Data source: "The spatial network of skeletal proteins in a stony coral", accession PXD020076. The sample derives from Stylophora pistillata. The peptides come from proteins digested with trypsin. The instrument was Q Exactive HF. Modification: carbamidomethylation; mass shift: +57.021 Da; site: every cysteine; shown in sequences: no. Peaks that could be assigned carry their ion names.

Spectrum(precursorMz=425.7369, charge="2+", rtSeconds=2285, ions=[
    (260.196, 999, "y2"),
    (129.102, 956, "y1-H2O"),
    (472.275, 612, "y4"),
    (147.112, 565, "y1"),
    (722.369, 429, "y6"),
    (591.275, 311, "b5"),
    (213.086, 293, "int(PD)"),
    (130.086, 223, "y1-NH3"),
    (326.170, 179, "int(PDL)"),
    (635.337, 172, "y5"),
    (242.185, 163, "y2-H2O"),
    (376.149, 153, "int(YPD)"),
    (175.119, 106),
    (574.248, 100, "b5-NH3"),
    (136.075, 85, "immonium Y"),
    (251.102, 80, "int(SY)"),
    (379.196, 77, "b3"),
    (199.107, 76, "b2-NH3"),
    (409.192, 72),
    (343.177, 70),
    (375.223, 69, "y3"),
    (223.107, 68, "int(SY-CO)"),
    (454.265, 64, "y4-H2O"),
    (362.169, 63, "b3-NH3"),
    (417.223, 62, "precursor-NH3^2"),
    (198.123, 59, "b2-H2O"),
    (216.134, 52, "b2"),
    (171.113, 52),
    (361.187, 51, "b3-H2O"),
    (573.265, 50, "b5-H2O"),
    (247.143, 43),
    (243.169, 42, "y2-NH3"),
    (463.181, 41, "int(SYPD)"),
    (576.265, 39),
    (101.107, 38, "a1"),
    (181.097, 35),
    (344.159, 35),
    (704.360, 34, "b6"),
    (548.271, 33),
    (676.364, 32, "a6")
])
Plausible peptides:
1) KSYPDLK, 99%
PTMs: none | Chemical formula: C39H63N9O12 | Error: -0.4 ppm | Matched intensity: 93% | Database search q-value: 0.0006 | Stretches of unproven order: none